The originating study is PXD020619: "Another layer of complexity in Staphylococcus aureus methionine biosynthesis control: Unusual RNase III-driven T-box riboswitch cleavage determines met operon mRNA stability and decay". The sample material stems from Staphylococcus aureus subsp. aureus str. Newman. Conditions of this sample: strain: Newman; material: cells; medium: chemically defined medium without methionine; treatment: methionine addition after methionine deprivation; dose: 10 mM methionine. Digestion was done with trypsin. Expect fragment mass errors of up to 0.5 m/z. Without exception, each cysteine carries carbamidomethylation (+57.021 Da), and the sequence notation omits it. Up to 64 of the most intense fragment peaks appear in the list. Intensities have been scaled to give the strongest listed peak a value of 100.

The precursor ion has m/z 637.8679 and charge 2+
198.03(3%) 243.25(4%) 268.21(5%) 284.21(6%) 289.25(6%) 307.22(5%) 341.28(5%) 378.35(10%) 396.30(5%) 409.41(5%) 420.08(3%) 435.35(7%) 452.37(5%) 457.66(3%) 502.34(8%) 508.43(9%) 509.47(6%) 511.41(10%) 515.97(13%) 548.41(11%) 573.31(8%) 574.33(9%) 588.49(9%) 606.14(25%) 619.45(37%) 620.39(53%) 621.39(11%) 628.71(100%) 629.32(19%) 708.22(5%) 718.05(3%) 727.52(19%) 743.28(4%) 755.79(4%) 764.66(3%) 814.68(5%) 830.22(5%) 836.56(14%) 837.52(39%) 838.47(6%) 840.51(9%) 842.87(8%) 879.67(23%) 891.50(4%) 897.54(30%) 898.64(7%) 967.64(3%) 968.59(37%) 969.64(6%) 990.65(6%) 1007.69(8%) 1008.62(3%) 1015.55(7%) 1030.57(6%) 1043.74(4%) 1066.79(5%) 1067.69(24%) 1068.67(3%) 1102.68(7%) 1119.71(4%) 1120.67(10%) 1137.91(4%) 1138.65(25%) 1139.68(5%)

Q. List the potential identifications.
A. K(+8.01)AVAGLSEDQLK(+8.01) (99%)

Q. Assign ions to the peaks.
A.
| m/z | ion |
|---|---|
| 268.21 | y2 |
| 289.25 | b3-H2O |
| 307.22 | b3 |
| 378.35 | b4 |
| 396.30 | y3 |
| 435.35 | b5 |
| 511.41 | y4 |
| 548.41 | b6 |
| 628.71 | precursor-H2O 2+ |
| 727.52 | y6 |
| 840.51 | y7 |
| 879.67 | b9 |
| 897.54 | y8 |
| 898.64 | y8 isotope |
| 968.59 | y9 |
| 969.64 | y9 isotope |
| 990.65 | b10-NH3 |
| 1007.69 | b10 |
| 1008.62 | b10 isotope |
| 1067.69 | y10 |
| 1068.67 | y10 isotope |
| 1102.68 | b11-H2O |
| 1120.67 | b11 |
| 1138.65 | y11 |
| 1139.68 | y11 isotope |

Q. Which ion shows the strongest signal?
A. The ion observed at m/z 628.71 is precursor-H2O 2+. It represents the whole peptide after loss of water.

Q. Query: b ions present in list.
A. b3, b4, b5, b6, b9, b10 and b11.

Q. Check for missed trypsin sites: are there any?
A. The peptide contains none.

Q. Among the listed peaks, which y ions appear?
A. y2, y3, y4, y6, y7, y8, y9, y10 and y11.